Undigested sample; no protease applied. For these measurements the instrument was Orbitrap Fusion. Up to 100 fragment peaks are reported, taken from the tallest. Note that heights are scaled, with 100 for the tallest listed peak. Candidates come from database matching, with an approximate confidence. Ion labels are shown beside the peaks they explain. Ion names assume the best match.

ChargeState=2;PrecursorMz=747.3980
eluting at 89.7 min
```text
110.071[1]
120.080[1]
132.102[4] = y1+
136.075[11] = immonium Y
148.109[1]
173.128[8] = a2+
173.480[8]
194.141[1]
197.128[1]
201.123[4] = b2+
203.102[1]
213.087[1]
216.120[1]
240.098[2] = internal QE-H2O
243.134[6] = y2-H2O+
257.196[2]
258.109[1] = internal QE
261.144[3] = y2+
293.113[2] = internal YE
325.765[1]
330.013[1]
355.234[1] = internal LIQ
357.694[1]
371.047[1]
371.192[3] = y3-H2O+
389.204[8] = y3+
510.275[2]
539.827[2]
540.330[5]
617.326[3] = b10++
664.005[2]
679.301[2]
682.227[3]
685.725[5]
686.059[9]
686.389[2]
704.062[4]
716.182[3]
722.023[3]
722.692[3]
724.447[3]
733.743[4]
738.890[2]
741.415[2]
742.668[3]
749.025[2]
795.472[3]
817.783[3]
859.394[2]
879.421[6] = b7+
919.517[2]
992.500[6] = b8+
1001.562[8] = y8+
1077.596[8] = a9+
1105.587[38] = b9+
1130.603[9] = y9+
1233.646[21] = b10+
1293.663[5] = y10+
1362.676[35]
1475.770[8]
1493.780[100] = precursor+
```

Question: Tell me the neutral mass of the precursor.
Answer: 1492.781 Da, obtained as 2 × (m/z − 1.00728).

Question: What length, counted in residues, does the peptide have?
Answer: Number of residues: 12.

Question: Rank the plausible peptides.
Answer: SLYETERLIQEL (confidence 0.99)